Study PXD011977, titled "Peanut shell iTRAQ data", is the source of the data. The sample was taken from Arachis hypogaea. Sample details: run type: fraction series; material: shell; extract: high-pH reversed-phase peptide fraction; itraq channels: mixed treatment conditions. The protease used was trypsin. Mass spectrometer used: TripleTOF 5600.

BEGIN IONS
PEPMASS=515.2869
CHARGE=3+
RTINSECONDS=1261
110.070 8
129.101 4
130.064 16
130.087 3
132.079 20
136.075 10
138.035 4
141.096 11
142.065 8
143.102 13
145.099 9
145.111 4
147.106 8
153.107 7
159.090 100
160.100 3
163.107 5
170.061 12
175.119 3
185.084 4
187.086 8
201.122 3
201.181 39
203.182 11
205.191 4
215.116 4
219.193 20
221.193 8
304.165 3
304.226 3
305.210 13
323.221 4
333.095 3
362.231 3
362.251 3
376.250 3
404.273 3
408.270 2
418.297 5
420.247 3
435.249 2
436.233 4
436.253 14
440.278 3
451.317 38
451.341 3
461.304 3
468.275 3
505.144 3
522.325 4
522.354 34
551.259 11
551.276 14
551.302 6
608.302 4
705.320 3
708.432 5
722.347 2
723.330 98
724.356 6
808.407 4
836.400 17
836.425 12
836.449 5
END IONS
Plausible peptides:
1. [iTRAQ8plex]-MDGDLWAK[iTRAQ8plex] (confident, 99%)
Theoretical neutral mass: 1542.8326 Da
Share of listed intensity explained: 48%
Order taken from the database: none
Fragment matches: 159.090 = W immonium, 305.210 = tag ion, 436.253 = b1, 451.317 = y1, 522.354 = y2, 551.276 = b2, 608.302 = b3, 705.320 = b4-H2O, 708.432 = y3, 723.330 = b4, 836.425 = b5